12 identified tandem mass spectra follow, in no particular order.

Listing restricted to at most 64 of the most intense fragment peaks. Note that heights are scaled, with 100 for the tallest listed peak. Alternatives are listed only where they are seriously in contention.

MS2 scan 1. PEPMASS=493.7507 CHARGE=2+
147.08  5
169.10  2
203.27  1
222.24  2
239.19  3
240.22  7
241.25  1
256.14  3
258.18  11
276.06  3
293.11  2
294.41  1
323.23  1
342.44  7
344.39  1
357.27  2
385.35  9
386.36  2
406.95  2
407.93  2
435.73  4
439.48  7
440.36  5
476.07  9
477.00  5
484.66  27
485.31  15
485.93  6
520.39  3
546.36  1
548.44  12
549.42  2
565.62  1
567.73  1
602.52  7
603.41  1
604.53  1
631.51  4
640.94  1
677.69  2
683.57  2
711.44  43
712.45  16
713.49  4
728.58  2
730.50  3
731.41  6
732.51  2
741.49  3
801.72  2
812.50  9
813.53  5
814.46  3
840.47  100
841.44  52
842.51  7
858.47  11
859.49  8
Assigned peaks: 147.08 is y1 +K; 602.52 is y4 +YYE; 731.41 is y5 +E; 256.14 is b2 +VR; 385.35 is b3 +E; 548.44 is b4 +Y; 711.44 is b5 +Y; 840.47 is b6 +E; 258.18 is y2-H2O; 239.19 is b2-NH3; 520.39 is a4; 812.50 is a6; 484.66 is prec-H2O 2+; 386.36 is b3 iso1; 549.42 is b4 iso1; 603.41 is y4 iso1; 712.45 is b5 iso1; 732.51 is y5 iso1; 841.44 is b6 iso1
Assignment: VREYYEK
Chance of being right: 99%
Elemental formula: C45H67N11O14 | Bonds covered: 5 of 6 | Order not fixed by the main ion series: V1-R2

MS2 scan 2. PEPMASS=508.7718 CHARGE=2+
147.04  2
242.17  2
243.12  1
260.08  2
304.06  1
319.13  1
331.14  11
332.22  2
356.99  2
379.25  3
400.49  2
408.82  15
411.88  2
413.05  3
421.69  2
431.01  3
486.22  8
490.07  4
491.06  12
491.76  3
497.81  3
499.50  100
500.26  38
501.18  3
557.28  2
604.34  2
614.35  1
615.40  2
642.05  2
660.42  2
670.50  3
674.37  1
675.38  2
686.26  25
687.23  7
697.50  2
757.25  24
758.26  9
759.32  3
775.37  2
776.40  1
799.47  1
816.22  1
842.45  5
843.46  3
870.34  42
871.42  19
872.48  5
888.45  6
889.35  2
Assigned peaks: 147.04 is y1 +K; 260.08 is y2 +L; 331.14 is y3 +A; 660.42 is y6 +EAE; 408.82 is y7 2+ +R; 356.99 is b3 +AER; 486.22 is b4 +E; 557.28 is b5 +A; 686.26 is b6 +E; 757.25 is b7 +A; 870.34 is b8 +L; 842.45 is a8; 499.50 is prec-H2O 2+; 687.23 is b6 iso1; 758.26 is b7 iso1; 871.42 is b8 iso1
Assignment: AEREAEALK
Chance of being right: 99%
Elemental formula: C42H73N13O16 | Bonds covered: 7 of 8 | Order not fixed by the main ion series: A1-E2

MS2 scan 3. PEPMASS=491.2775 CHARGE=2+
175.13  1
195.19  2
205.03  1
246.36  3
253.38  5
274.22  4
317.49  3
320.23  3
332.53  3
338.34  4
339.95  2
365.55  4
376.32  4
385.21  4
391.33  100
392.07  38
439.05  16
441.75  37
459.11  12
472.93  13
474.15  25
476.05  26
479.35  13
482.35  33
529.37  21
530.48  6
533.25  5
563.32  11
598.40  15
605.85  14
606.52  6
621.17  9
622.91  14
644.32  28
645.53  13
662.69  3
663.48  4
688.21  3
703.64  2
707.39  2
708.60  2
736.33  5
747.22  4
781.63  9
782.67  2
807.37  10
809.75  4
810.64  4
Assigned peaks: 175.13 is y1 +R; 529.37 is y5; 644.32 is y6 +D; 391.33 is y7 2+ +H; 441.75 is y8 2+ +T; 736.33 is b7; 807.37 is b8 +A; 320.23 is b3-H2O; 482.35 is prec-H2O 2+; 530.48 is y5 iso1
Assignment: VTHDGILAR
Chance of being right: 99%
Elemental formula: C42H72N14O13 | Bonds covered: 6 of 8 | Order not fixed by the main ion series: G5-L7

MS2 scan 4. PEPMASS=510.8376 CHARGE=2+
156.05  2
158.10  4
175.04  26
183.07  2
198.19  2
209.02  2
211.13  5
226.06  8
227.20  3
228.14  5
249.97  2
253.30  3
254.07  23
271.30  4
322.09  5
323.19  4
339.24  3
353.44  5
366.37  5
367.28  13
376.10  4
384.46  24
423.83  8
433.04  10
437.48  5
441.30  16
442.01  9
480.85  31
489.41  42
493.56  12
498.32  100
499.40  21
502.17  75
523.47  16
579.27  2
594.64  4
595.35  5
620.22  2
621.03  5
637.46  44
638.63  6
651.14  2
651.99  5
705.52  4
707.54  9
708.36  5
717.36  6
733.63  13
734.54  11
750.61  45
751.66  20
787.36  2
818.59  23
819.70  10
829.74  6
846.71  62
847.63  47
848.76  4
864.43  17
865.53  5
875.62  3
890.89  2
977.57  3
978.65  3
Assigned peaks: 175.04 is y1 +R; 498.32 is y4 +PLL; 864.43 is y8; 433.04 is y8 2+; 367.28 is b3 +RLP; 523.47 is b5 +VG; 733.63 is b7 +PL; 846.71 is b8 +L; 158.10 is y1-NH3; 271.30 is y2-NH3; 384.46 is y3-NH3; 637.46 is y6-NH3; 253.30 is b2-NH3; 829.74 is b8-NH3; 339.24 is a3; 705.52 is a7; 818.59 is a8; 502.17 is prec-H2O 2+; 499.40 is y4 iso1; 638.63 is y6-NH3 iso1; 865.53 is y8 iso1
Assignment: RLPVGPLLR
Chance of being right: 99%
Elemental formula: C47H85N15O10 | Bonds covered: 5 of 8 | Order not fixed by the main ion series: L2-P3, V4-G5, P6-L7

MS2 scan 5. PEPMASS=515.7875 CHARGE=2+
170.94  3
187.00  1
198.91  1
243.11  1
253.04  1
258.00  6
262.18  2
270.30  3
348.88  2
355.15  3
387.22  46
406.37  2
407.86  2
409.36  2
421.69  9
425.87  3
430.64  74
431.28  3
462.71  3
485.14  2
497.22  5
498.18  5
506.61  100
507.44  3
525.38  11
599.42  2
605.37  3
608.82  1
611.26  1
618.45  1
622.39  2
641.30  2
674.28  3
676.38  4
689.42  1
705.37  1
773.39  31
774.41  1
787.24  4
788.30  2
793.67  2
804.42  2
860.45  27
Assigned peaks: 605.37 is y5; 676.38 is y6 +A; 773.39 is y7 +P; 387.22 is y7 2+; 860.45 is y8 +S; 430.64 is y8 2+; 170.94 is b2 +AV; 258.00 is b3 +S; 355.15 is b4 +P; 525.38 is b6 +AV; 421.69 is y8-H2O 2+; 497.22 is a6; 506.61 is prec-H2O 2+; 774.41 is y7 iso1
Assignment: AVSPAVPFSR
Chance of being right: 99%
Elemental formula: C47H75N13O13 | Bonds covered: 5 of 9 | Order not fixed by the main ion series: A1-V2, P7-R10

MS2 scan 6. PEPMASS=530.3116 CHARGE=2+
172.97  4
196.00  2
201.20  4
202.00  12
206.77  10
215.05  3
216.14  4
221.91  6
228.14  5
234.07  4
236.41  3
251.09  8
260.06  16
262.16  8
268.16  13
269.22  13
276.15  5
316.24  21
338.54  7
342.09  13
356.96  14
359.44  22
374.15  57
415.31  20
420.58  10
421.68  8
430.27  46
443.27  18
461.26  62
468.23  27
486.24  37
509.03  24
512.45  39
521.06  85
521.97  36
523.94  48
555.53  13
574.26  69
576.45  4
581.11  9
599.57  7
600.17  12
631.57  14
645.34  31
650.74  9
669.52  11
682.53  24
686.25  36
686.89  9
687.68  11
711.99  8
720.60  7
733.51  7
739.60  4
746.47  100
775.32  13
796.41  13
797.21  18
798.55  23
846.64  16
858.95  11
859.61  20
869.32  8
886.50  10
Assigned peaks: 374.15 is y3 +AQR; 461.26 is y4 +S; 574.26 is y5 +I; 645.34 is y6 +A; 746.47 is y7 +T; 859.61 is y8 +L; 430.27 is y8 2+; 201.20 is b2 +SL; 415.31 is b4 +LT; 486.24 is b5 +A; 599.57 is b6 +I; 686.25 is b7 +S; 443.27 is y4-H2O; 468.23 is b5-H2O; 739.60 is b8-H2O; 172.97 is a2; 521.06 is prec-H2O 2+
Assignment: SLLTAISAQR
Chance of being right: 99%
Elemental formula: C45H82N14O15 | Bonds covered: 6 of 9 | Order not fixed by the main ion series: S1-L2, A8-R10

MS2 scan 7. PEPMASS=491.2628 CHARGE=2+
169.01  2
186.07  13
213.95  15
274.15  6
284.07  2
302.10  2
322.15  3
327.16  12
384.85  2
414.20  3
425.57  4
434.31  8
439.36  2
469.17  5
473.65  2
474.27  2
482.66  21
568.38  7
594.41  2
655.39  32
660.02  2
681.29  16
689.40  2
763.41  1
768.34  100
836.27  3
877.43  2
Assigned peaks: 322.15 is y2 +FR; 469.17 is y3 +M(+15.99); 568.38 is y4 +V; 655.39 is y5 +S; 768.34 is y6 +L; 434.31 is y7 2+ +V; 213.95 is b2 +NV; 327.16 is b3 +L; 414.20 is b4 +S; 186.07 is a2
Assignment: NVLSVM(+15.99)FR
Chance of being right: 99%
Elemental formula: C43H72N12O12S | Bonds covered: 6 of 7 | Order not fixed by the main ion series: F7-R8

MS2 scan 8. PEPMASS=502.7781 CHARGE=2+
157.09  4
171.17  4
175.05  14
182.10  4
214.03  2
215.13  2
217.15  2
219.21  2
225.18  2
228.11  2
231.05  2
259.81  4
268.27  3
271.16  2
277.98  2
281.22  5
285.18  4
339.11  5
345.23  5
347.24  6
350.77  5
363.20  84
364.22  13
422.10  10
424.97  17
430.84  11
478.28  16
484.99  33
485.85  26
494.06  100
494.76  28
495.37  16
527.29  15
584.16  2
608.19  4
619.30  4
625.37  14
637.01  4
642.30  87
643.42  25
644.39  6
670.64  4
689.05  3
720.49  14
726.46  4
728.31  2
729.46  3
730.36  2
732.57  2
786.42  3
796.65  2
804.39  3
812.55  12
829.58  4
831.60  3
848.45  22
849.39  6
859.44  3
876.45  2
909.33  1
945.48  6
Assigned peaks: 175.05 is y1 +R; 363.20 is y3 +ST; 478.28 is y4 +D; 720.49 is y6 +LE; 848.45 is y7 +K; 424.97 is y7 2+; 285.18 is b2 +RK; 527.29 is b4 +LE; 642.30 is b5 +D; 729.46 is b6 +S; 157.09 is y1-H2O; 345.23 is y3-H2O; 268.27 is b2-NH3; 625.37 is b5-NH3; 812.55 is b7-H2O; 494.06 is prec-H2O 2+; 494.76 is prec-NH3 2+; 364.22 is y3 iso1; 643.42 is b5 iso1; 849.39 is y7 iso1
Assignment: RKLEDSTR
Chance of being right: 99%
Elemental formula: C40H73N15O15 | Bonds covered: 6 of 7 | Order not fixed by the main ion series: L3-E4

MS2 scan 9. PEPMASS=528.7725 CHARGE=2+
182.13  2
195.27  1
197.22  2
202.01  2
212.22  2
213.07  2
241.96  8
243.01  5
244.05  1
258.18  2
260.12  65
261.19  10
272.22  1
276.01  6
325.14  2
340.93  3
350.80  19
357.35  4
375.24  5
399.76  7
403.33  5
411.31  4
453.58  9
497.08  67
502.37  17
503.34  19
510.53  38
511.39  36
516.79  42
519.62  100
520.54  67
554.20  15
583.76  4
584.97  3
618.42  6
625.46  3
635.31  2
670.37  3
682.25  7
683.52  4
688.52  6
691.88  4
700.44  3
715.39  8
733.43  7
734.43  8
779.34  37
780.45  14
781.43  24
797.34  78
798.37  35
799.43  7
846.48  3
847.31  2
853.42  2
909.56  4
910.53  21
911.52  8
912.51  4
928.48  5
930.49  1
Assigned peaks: 260.12 is y2 +IK; 375.24 is y3 +D; 503.34 is y4 +K; 618.42 is y5 +D; 781.43 is y6 +Y; 909.56 is y7 +K; 276.01 is b2 +M(+15.99)K; 554.20 is b4 +YD; 682.25 is b5 +K; 797.34 is b6 +D; 910.53 is b7 +I; 258.18 is b2-H2O; 779.34 is b6-H2O; 411.31 is a3; 519.62 is prec-H2O 2+; 780.45 is b6-H2O iso1; 798.37 is b6 iso1; 911.52 is b7 iso1
Assignment: M(+15.99)KYDKDIK
Chance of being right: 99%
Elemental formula: C46H77N11O15S | Bonds covered: 7 of 7 | Order not fixed by the main ion series: none

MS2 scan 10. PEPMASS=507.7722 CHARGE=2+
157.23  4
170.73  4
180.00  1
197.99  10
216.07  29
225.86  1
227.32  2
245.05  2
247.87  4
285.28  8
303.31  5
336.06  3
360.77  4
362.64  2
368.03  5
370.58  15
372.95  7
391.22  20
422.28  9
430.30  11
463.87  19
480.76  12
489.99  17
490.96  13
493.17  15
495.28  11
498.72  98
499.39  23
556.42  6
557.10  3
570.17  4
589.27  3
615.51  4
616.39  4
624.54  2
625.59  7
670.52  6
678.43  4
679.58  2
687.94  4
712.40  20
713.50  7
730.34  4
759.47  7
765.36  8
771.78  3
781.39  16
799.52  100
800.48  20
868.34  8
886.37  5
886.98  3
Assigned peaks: 391.22 is y3 +FPK; 615.51 is y5 +HS; 712.40 is y6 +P; 799.52 is y7 +S; 216.07 is b2 +SK; 303.31 is b3 +S; 868.34 is b8; 781.39 is y7-H2O; 197.99 is b2-H2O; 285.28 is b3-H2O; 498.72 is prec-H2O 2+; 713.50 is y6 iso1; 800.48 is y7 iso1
Assignment: SKSPHSFPK
Chance of being right: 99%
Elemental formula: C46H71N13O13 | Bonds covered: 5 of 8 | Order not fixed by the main ion series: S1-K2, H5-S6, F7-P8

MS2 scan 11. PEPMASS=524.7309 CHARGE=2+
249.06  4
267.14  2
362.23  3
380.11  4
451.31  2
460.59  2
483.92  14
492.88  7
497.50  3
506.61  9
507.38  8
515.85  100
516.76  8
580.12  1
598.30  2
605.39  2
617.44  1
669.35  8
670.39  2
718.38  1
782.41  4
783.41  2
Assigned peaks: 669.35 is y5; 782.41 is y6 +L; 267.14 is b2 +EH; 380.11 is b3 +L; 249.06 is b2-H2O; 362.23 is b3-H2O; 515.85 is prec-H2O 2+; 670.39 is y5 iso1; 783.41 is y6 iso1
Assignment: EHLAM(+15.99)M(+15.99)ER
Chance of being right: 99%
Elemental formula: C41H69N13O15S2 | Bonds covered: 2 of 7 | Order not fixed by the main ion series: E1-H2, A4-R8

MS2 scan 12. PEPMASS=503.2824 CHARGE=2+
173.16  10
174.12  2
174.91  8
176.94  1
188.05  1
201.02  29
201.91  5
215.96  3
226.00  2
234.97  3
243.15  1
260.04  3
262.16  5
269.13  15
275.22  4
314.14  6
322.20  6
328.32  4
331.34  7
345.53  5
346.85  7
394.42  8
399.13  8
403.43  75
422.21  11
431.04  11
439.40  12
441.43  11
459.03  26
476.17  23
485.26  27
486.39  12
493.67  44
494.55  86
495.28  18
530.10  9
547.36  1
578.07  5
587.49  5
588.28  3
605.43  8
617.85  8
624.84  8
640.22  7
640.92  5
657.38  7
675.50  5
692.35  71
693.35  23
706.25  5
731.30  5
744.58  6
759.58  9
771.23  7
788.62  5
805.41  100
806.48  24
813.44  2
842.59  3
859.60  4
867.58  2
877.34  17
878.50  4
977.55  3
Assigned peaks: 275.22 is y2 +KK; 476.17 is y4 +SN; 605.43 is y5 +E; 692.35 is y6 +S; 346.85 is y6 2+; 805.41 is y7 +L; 403.43 is y7 2+; 201.02 is b2 +SL; 314.14 is b3 +L; 530.10 is b5 +SE; 731.30 is b7 +SN; 173.16 is a2; 494.55 is prec-H2O 2+; 693.35 is y6 iso1; 806.48 is y7 iso1
Assignment: SLLSESNKK
Chance of being right: 99%
Elemental formula: C42H76N12O16 | Bonds covered: 5 of 8 | Order not fixed by the main ion series: S1-L2, S6-N7

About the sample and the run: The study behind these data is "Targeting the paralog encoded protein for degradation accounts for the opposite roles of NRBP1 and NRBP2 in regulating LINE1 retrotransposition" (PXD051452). Source organism: Homo sapiens. CHAPS lysis, anti-NRBP1/2 or IgG immunoprecipitation on Protein G Dynabeads, 4–12% Bis-Tris gel, in-gel trypsin digestion; nanoLC C18 on LTQ Orbitrap XL (TOP5) or Orbitrap Elite (TOP25), data-dependent acquisition. Proteolytic enzyme: trypsin. MS2 resolution: low (0.5 m/z tolerance).